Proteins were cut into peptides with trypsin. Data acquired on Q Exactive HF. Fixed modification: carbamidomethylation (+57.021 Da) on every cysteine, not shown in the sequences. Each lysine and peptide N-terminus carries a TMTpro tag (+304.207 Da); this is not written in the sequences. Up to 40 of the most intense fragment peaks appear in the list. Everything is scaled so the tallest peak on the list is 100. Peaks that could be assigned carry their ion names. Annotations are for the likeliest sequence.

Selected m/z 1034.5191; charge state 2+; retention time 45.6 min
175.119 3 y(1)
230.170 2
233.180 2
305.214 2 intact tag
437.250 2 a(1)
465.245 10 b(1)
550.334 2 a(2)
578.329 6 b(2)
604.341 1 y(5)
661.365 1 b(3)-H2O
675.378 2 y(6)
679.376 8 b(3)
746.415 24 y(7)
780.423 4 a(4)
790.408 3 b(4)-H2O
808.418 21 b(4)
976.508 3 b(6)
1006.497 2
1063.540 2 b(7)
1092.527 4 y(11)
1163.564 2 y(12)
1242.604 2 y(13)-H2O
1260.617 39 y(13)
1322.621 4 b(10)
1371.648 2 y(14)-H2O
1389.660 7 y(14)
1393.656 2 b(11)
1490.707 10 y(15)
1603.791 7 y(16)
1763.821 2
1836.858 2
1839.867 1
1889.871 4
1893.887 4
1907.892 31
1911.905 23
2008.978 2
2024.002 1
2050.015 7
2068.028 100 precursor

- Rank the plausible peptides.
  CLTEPASGSDAASIQTR
Est. probability: 0.99

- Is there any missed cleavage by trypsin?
  It has none.

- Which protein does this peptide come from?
  Complex I assembly factor ACAD9, mitochondrial (Acad9, B1WC61), residues 183 to 199.

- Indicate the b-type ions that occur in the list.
  b1, b2, b3, b4, b6, b7, b10 and b11.